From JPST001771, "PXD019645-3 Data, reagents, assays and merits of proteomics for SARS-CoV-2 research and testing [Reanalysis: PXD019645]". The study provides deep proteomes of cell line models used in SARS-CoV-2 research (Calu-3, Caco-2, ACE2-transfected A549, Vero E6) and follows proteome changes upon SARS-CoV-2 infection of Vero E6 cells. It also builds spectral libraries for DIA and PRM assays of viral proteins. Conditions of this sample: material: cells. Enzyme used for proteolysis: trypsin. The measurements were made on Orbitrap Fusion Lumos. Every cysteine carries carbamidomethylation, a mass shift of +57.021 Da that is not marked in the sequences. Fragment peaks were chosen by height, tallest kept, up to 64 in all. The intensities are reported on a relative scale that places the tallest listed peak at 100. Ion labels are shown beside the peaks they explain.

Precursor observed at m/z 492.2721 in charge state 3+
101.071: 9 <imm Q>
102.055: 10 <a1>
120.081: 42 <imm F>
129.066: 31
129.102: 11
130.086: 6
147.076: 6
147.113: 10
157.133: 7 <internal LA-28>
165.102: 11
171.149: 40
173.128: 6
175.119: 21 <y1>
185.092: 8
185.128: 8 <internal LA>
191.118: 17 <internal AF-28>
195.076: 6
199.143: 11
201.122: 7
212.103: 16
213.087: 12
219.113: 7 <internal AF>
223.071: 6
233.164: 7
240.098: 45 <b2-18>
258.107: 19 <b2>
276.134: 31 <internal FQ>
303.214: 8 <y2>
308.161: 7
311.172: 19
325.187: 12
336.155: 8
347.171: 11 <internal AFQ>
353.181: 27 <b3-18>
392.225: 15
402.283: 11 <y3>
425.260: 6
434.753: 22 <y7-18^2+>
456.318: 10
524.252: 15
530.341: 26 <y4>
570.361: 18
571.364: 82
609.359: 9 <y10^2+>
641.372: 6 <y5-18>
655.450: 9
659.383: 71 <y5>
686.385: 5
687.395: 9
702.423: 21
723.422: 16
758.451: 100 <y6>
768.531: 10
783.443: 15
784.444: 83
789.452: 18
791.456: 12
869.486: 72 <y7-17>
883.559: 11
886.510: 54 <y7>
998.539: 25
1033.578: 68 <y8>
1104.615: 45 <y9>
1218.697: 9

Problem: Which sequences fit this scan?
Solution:
  EQLAFQVEQVKR - near certain, 99%

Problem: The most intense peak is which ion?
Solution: Assignment for m/z 758.451: y6, i.e. the last 6 residues (VEQVKR), charge 1+.

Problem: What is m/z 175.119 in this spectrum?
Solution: You are looking at y1 at m/z 175.119, which corresponds to the last residue (R), charge 1+.